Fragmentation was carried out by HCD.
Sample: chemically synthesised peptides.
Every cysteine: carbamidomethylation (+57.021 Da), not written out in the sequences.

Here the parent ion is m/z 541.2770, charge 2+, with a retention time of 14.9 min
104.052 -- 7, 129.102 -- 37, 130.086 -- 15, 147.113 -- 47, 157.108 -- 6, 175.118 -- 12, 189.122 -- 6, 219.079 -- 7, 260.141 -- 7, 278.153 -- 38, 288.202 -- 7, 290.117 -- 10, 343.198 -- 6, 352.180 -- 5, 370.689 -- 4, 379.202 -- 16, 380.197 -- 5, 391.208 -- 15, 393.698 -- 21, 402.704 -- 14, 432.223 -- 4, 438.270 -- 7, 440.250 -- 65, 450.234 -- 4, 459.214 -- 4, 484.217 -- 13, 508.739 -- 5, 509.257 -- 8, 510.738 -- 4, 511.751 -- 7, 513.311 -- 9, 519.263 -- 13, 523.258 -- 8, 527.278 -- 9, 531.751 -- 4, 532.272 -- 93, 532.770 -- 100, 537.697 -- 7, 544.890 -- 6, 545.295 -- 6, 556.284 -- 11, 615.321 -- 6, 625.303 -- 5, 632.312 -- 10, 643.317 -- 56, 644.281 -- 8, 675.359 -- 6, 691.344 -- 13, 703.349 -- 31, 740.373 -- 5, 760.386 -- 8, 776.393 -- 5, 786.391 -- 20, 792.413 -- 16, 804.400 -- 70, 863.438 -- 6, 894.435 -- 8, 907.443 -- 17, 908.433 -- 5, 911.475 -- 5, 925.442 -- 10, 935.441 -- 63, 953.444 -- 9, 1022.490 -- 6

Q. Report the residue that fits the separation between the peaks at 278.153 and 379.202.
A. The interval measures 101.049 and matches threonine (T), residue mass 101.048.

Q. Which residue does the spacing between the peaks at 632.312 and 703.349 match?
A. Peak-to-peak difference 71.037; matches alanine (A), residue mass 71.037.

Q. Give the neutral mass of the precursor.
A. With 1.00728 as the proton mass, (m/z − 1.00728) × 2 = 1080.539 Da.

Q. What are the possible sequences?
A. RYAPGSATMK
Certainty: secure

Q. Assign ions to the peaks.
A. y1 (147.113), y2 (278.153), y3 (379.202), y4 (450.234), y7 (691.344), y9 (925.442), b3 (391.208), b6 (632.312), b7 (703.349), b7 2+ (352.180), b8 (804.400), b8 2+ (402.704), b9 (935.441), y1-H2O (129.102), y1-NH3 (130.086), y2-H2O (260.141), y4-H2O (432.223), y5-H2O (519.263), b8-H2O (786.391), b8-H2O 2+ (393.698), b9-H2O 2+ (459.214), a7 (675.359), a9 (907.443), precursor-H2O 2+ (532.272), immonium M (104.052), precursor-H2O 2+ M+1 (532.770)